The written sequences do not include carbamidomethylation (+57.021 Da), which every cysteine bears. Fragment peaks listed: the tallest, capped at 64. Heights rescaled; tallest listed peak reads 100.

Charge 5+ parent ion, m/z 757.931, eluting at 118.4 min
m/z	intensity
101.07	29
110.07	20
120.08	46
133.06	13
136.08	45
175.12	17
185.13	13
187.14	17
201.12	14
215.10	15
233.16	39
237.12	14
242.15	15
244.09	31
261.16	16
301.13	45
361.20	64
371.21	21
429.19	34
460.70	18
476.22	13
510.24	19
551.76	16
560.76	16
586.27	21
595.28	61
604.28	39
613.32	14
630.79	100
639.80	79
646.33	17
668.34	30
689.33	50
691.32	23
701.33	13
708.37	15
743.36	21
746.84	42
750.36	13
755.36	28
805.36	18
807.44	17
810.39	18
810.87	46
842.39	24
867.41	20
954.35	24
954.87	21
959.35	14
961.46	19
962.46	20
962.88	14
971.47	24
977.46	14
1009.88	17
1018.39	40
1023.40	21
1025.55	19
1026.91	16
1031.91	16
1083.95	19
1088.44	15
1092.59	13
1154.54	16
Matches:
1. YHQPGHEAVTSAVDQLQQEFHCCGSNNSQDWR (0.99)
PTMs: only the fixed ones; Monoisotopic mass: 3784.6132 Da; Backbone bonds with an ion: 17 of 31; Protein: CD151 antigen (CD151, P48509); Precursor neutral mass: 3784.619 Da; Order not shown by the fragments: Y1-H2, P4-A8, S11-A12, Q18-N26
Ions assigned:
Q immonium 101.07
H immonium 110.07
F immonium 120.08
Y immonium 136.08
y1 175.12
VT internal 201.12
VD internal 215.10
QL internal 242.15
DQ internal 244.09
b2 301.13
y2 361.20
b3 429.19
b8^2 460.70
y3 476.22
b9^2 510.24
b10-H2O^2 551.76
b10^2 560.76
y4-H2O 586.27
b11-H2O^2 595.28
y4 604.28
b12-H2O^2 630.79
b12^2 639.80
b13^2 689.33
y5 691.32
b14^2 746.84
y6 805.36
b15^2 810.87
b16^2 867.41
y15-NH3^2 954.35
y15^2 962.88
y16-NH3^2 1018.39
y16^2 1026.91

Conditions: The biological material was derived from Homo sapiens. Recorded for this sample: material: prostate tissue, FFPE radical prostatectomy; extract: whole cell protein extract, FASP digest; method: super-SILAC spike-in, SAX fractionation, Q Exactive. The protein sample was treated with trypsin for digestion. The data were collected using HCD fragmentation.